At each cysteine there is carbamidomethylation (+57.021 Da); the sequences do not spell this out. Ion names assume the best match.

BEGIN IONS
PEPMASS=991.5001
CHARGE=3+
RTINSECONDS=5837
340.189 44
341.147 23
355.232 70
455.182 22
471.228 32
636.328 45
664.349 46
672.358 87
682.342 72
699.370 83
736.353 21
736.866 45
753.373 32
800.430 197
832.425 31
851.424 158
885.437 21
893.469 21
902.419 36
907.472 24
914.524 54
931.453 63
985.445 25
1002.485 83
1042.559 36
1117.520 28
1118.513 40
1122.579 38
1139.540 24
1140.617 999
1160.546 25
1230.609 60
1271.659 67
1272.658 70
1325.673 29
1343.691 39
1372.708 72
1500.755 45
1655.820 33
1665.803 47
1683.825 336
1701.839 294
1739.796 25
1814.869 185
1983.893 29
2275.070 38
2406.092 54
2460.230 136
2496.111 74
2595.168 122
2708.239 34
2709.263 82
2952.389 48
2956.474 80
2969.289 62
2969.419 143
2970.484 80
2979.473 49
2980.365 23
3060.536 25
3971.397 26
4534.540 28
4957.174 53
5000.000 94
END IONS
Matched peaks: y12 at 1372.71 | y13 +Q at 1500.76 | b3 +LLQ at 355.23 | b6 +NTE at 699.37 | b7 +T at 800.43 | b8 +M at 931.45 | b9 +A at 1002.49 | b10 +D at 1117.52 | b11 +L at 1230.61 | b12 +L at 1343.69 | b6-NH3 at 682.34 | b12-H2O at 1325.67
Best match: LLQNTETMADLLEQAM[Oxidation]PELPIEEVTK [90%]
Mods: oxidation on M16; Molecular formula: C128H214N30O46S2; Calculated monoisotopic mass: 2971.4770 Da; Precursor error: +0.5 ppm; Intensity explained: 16%; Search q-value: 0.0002; From protein: MIF4G domain-containing protein (XAT740_LOCUS15661, A0A814K9R6); Precursor neutral mass: 2971.478 Da

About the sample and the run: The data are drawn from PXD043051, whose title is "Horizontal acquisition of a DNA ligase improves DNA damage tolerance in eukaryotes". The sample analysed here came from Adineta vaga. Conditions of this sample: material: whole animal soluble protein extract. Protein cleavage by trypsin. Spectra were acquired on timsTOF Pro.